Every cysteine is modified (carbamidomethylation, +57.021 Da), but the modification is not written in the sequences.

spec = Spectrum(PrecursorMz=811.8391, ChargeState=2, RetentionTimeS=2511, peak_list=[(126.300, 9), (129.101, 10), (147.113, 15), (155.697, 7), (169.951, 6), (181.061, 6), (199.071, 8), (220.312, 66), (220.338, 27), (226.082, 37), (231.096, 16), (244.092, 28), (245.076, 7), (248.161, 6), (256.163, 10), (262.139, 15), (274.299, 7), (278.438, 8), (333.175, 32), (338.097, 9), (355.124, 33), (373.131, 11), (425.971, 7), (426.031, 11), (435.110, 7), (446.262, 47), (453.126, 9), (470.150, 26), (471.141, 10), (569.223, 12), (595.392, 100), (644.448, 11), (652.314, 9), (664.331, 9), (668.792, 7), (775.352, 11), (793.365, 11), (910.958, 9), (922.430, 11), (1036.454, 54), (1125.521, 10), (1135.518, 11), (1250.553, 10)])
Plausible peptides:
1. ENEDVNEEW[Dioxidation]LADK - 0.90
PTMs: dioxidation on W9
Theoretical neutral mass: 1621.6744 Da
Intensity explained: 52%
Bond coverage: 11 of 12
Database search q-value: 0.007
Measured neutral mass: 1621.664 Da
Fragment ions: {"1036.454": "y8", "446.262": "y4", "226.082": "b2-H2O", "355.124": "b3-H2O", "333.175": "y3", "244.092": "b2", "470.150": "b4-H2O", "147.113": "y1", "262.139": "y2", "569.223": "b5-H2O", "793.365": "y6", "775.352": "y6-H2O", "1135.518": "y9", "373.131": "b3", "922.430": "y7", "1250.553": "y10", "129.101": "y1-H2O", "471.141": "b4-NH3", "664.331": "y5", "245.076": "ED internal"}

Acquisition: Sample: Drosophila melanogaster. Sample conditions: material: flight muscle. Protein digestion was performed with trypsin. The measurements used Q Exactive HF as the mass spectrometer and HCD for fragmentation.